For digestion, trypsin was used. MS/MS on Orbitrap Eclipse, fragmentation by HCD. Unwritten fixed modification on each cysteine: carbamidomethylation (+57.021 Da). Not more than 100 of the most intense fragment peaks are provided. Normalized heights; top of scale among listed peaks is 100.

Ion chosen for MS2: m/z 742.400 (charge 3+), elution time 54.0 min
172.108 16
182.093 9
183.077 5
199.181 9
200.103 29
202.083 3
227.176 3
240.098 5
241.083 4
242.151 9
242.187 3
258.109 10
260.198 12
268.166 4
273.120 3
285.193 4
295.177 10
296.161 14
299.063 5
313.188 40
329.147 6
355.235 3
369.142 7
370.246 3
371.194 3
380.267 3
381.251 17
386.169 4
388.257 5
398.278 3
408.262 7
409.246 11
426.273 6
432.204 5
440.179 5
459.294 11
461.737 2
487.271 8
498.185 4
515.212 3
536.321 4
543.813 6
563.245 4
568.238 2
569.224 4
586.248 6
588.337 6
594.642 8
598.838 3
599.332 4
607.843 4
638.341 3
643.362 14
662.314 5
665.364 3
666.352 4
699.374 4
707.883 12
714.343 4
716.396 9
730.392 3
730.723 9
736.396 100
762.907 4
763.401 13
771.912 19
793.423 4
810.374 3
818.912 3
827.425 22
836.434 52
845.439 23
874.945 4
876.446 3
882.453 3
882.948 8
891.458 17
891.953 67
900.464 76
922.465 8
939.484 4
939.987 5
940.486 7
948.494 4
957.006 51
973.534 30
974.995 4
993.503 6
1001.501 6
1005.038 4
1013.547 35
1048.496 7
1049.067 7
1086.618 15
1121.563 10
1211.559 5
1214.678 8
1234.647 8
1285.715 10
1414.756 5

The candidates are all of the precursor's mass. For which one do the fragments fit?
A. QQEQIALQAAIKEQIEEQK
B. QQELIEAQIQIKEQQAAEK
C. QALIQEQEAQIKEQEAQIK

Option C, QALIQEQEAQIKEQEAQIK. Number of matched b and y ions: 5 for A, 6 for B and 25 for C.

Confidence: 99%
Assignments: 260.198: y_2, 388.257: y_3, 459.294: y_4, 588.337: y_5, 716.396: y_6, 845.439: y_7, 973.534: y_8, 487.271: y_8^2, 1086.618: y_9, 543.813: y_9^2, 1214.678: y_10, 607.843: y_10^2, 1285.715: y_11, 643.362: y_11^2, 1414.756: y_12, 707.883: y_12^2, 771.912: y_13^2, 836.434: y_14^2, 900.464: y_15^2, 957.006: y_16^2, 638.341: y_16^3, 1013.547: y_17^2, 1049.067: y_18^2, 200.103: b_2, 313.188: b_3, 426.273: b_4, 242.187: y_2-H2O, 370.246: y_3-H2O, 699.374: y_6-NH3, 827.425: y_7-H2O, 598.838: y_10-H2O^2, 599.332: y_10-NH3^2, 762.907: y_13-H2O^2, 763.401: y_13-NH3^2, 891.458: y_15-H2O^2, 891.953: y_15-NH3^2, 948.494: y_16-NH3^2, 1005.038: y_17-NH3^2, 182.093: b_2-H2O, 183.077: b_2-NH3, 295.177: b_3-H2O, 296.161: b_3-NH3, 408.262: b_4-H2O, 409.246: b_4-NH3, 536.321: b_5-H2O, 665.364: b_6-H2O, 666.352: b_6-NH3, 793.423: b_7-H2O, 922.465: b_8-H2O, 993.503: b_9-H2O, 1121.563: b_10-H2O, 1234.647: b_11-H2O, 874.945: b_15-H2O^2, 974.995: b_17-NH3^2, 172.108: a_2, 285.193: a_3, 398.278: a_4, 736.396: p-H2O^3, 199.181: int(LI-CO), 227.176: int(LI), 240.098: int(QE-H2O), 242.151: int(IQ), 258.109: int(QE), 329.147: int(QEA), 355.235: int(LIQ), 371.194: int(IQE), 386.169: int(QEQ), 515.212: int(QEQE)